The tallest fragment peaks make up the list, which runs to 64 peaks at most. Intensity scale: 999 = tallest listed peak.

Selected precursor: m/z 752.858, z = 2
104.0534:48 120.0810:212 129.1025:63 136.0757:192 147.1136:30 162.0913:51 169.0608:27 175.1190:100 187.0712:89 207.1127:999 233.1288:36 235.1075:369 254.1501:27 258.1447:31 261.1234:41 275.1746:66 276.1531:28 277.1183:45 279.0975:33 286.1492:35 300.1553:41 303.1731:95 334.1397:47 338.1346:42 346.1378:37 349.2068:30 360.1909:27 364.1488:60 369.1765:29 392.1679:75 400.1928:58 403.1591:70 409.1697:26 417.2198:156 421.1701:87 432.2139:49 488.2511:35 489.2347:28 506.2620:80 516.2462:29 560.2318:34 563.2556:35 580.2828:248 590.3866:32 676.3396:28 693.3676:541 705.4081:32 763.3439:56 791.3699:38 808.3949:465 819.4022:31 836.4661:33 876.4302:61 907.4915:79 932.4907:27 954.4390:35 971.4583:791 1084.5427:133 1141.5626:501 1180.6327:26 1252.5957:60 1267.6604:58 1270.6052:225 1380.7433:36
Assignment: SFEGLYDLYNQR
How sure: 0.99
Not ruled out: -
Explained intensity: 80%
Bonds covered: 9 of 11
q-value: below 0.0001
Protein match: Peptide chain release factor 3 (prfC, Q8DV91)
Position in protein: 175-186
Taxon: Streptococcus mutans
Peak annotations: immonium F (120.0810) | immonium Y (136.0757) | internal EG-H2O (169.0608) | y1 (175.1190) | internal EG (187.0712) | a2 (207.1127) | b2 (235.1075) | internal FE (277.1183) | internal YD (279.0975) | y2-NH3 (286.1492) | internal EGL (300.1553) | internal FEG (334.1397) | b3-H2O (346.1378) | b3 (364.1488) | y3-NH3 (400.1928) | b4-H2O (403.1591) | y3 (417.2198) | b4 (421.1701) | b5-H2O (516.2462) | y4-NH3 (563.2556) | y4 (580.2828) | y5-NH3 (676.3396) | y5 (693.3676) | y6-NH3 (791.3699) | y6 (808.3949) | y7-NH3 (954.4390) | y7 (971.4583) | y8 (1084.5427) | y9 (1141.5626) | y10-H2O (1252.5957) | y10 (1270.6052)
Further peaks fit a co-eluting peptide: MPYVGTNILSSSVAMDKITTK (3+), giving y1 (147.1136) | y3 (349.2068) | y5 (590.3866) | b7 (763.3439) | b8 (876.4302) | y8 (907.4915) | y12 (1267.6604) | y13 (1380.7433)

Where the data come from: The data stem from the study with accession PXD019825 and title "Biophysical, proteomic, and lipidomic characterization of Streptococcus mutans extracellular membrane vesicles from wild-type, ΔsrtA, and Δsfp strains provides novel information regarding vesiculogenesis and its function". This sample is of Streptococcus mutans serotype C origin. Experimental condition: material: cytoplasmic membrane; medium: Terleckyj defined medium; genotype: wild type. Proteins were digested with trypsin. Analysis was carried out on Q Exactive HF.